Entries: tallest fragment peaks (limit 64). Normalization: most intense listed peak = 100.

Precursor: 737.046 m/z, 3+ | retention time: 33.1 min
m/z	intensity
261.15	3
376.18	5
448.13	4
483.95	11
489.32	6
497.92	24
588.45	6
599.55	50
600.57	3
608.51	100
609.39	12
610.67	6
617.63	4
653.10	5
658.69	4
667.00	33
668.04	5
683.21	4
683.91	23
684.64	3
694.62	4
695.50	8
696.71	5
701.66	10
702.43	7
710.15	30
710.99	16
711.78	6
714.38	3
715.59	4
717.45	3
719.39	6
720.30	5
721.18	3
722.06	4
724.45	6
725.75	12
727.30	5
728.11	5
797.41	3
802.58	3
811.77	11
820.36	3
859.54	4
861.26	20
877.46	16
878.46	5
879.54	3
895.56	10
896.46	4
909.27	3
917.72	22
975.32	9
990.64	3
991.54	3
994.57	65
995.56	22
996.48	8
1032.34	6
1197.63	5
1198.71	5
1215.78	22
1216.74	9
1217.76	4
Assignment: VIGGHWNMVPQLGTMVIDNK
ID confidence: 0.99
Monoisotopic mass: 2208.1184 Da | Matched intensity: 63% | Bonds covered: 9 of 19 | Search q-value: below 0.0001 | Residues the ladder does not order: V1-M8, P10-L12, N19-K20
Fragment assignments: y2 at 261.15, y3 at 376.18, y4 at 489.32, b9++ at 497.92, y5 at 588.45, y11-H2O++ at 599.55, y11++ at 608.51, b12++ at 667.00, b13++ at 695.50, y6 at 719.39, b15++ at 811.77, y8-H2O at 859.54, b16++ at 861.26, y8 at 877.46, b8 at 895.56, b8 iso1 at 896.46, b17++ at 917.72, b18++ at 975.32, b9 at 994.57, b9 iso1 at 995.56, y11 at 1215.78, y11 iso1 at 1216.74

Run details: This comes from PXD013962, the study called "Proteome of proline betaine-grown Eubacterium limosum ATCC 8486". Sample source (organism): Eubacterium limosum. Digestion: trypsin. What were the spectra measured on? Orbitrap Fusion. Fragment tolerance: 0.5 m/z.